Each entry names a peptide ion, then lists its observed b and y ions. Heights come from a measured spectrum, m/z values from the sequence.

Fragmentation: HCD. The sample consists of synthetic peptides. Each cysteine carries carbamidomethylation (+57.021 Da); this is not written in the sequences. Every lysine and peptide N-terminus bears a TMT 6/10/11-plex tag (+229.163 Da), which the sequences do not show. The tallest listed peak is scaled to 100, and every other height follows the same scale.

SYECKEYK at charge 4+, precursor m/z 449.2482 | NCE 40
```
317.202 | 1% (b1)
376.276 | 86% (y1)
480.266 | 100% (b2)
513.323 | 26% (y4^2+)
539.339 | 39% (y2)
563.802 | 7% (b5^2+)
593.339 | 19% (y5^2+)
609.308 | 20% (b3)
657.860 | 11% (y6^2+)
668.382 | 23% (y3)
```

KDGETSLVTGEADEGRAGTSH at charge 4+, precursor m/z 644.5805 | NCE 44
```
156.077 | 67% (y1)
243.109 | 10% (y2)
294.218 | 2% (b1^2+)
343.172 | 5% (y7^2+)
344.156 | 1% (y3)
351.731 | 30% (b2^2+)
380.242 | 4% (b3^2+)
401.178 | 3% (y4)
407.694 | 4% (y8^2+)
444.763 | 21% (b4^2+)
465.207 | 1% (y9^2+)
472.215 | 4% (y5)
495.287 | 29% (b5^2+)
500.726 | 2% (y10^2+)
538.803 | 100% (b6^2+)
587.428 | 2% (b1)
595.345 | 55% (b7^2+)
644.879 | 16% (b8^2+)
685.338 | 7% (y7)
695.403 | 3% (b9^2+)
702.455 | 2% (b2)
723.914 | 3% (b10^2+)
788.435 | 2% (b11^2+)
814.380 | 8% (y8)
888.519 | 2% (b4)
929.407 | 6% (y9)
989.567 | 1% (b5)
1000.444 | 5% (y10)
1076.599 | 3% (b6)
1129.487 | 1% (y11)
1186.508 | 4% (y12)
1189.683 | 2% (b7)
1287.556 | 3% (y13)
```

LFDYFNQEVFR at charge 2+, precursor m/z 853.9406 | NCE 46
```
175.119 | 47% (y1)
322.187 | 11% (y2)
343.254 | 34% (b1)
421.256 | 16% (y3)
490.323 | 14% (b2)
550.298 | 5% (y4)
605.350 | 100% (b3)
678.357 | 3% (y5)
768.413 | 38% (b4)
792.400 | 3% (y6)
915.481 | 13% (b5)
939.468 | 3% (y7)
1029.524 | 9% (b6)
1102.532 | 15% (y8)
1157.583 | 2% (b7)
1217.559 | 2% (y9)
1364.627 | 2% (y10)
```

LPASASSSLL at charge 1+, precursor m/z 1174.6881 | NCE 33
```
245.186 | 1% (y2)
343.254 | 100% (b1)
440.307 | 7% (b2)
506.282 | 1% (y5)
511.344 | 20% (b3)
598.376 | 24% (b4)
669.413 | 23% (b5)
756.445 | 17% (b6)
832.441 | 28% (y9)
843.477 | 15% (b7)
930.509 | 23% (b8)
1043.593 | 14% (b9)
```

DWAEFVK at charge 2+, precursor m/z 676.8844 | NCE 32
```
345.197 | 100% (b1)
376.276 | 76% (y1)
475.344 | 34% (y2)
531.276 | 38% (b2)
602.314 | 35% (b3)
622.413 | 51% (y3)
731.356 | 55% (b4)
751.455 | 33% (y4)
822.492 | 33% (y5)
878.425 | 36% (b5)
977.493 | 27% (b6)
1008.572 | 36% (y6)
```

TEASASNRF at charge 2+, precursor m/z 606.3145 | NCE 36
```
166.086 | 11% (y1)
322.187 | 11% (y2)
331.218 | 34% (b1)
436.230 | 8% (y3)
460.260 | 59% (b2)
523.262 | 12% (y4)
523.775 | 87% (b8^2+)
531.298 | 52% (b3)
594.299 | 15% (y5)
618.330 | 99% (b4)
681.331 | 28% (y6)
689.367 | 100% (b5)
752.369 | 77% (y7)
776.399 | 63% (b6)
881.411 | 50% (y8)
890.442 | 52% (b7)
```

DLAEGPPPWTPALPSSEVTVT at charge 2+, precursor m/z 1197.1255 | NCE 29
```
219.134 | 2% (y2)
320.182 | 1% (y3)
345.197 | 3% (b1)
419.250 | 1% (y4)
458.281 | 4% (b2)
529.318 | 13% (b3)
658.361 | 33% (b4)
715.382 | 39% (b5)
812.435 | 24% (b6)
819.409 | 33% (y8)
909.488 | 8% (b7)
932.494 | 5% (y9)
1006.541 | 1% (b8)
1100.583 | 28% (y11)
1192.620 | 36% (b9)
1201.631 | 4% (y12)
1293.668 | 100% (b10)
1461.758 | 16% (b12)
1574.842 | 58% (b13)
1581.816 | 2% (y15)
1678.869 | 4% (y16)
```